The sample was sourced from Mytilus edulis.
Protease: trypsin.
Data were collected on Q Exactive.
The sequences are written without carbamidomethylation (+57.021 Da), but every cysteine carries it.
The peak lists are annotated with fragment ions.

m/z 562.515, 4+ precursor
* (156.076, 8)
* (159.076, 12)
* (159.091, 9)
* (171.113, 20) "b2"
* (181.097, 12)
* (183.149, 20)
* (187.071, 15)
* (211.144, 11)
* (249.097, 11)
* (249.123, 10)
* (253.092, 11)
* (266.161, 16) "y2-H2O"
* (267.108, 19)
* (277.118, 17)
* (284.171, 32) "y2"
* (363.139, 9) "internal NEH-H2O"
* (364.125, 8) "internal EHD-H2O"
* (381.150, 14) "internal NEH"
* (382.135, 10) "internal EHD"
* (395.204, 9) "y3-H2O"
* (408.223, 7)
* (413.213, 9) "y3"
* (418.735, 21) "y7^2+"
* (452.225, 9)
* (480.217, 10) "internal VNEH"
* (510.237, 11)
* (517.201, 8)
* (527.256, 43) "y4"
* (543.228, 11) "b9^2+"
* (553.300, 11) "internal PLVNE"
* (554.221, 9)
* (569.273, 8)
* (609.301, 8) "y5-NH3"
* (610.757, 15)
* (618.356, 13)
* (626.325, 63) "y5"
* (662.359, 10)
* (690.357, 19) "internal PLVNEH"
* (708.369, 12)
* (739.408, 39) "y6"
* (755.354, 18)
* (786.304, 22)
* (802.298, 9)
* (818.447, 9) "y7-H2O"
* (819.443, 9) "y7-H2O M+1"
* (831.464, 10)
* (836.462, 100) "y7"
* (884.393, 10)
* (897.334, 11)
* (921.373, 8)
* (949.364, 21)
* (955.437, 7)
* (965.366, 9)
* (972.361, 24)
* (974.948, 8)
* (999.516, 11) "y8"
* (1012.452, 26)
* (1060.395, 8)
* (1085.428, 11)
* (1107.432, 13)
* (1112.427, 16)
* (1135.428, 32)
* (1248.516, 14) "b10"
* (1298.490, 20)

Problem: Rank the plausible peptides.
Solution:
1) IGEFEQEHDYYPLVNEHK (confidence 99%)

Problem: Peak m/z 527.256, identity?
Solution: The signal at m/z 527.256 corresponds to y4, namely the last 4 residues (NEHK), charge 1+.

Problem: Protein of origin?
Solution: Heat shock 70 kDa protein 12A (MEDL_8424, A0A8S3QB39), residues 513 to 530.

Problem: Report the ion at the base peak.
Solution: Identity of m/z 836.462: y7 - the last 7 residues (PLVNEHK), charge 1+.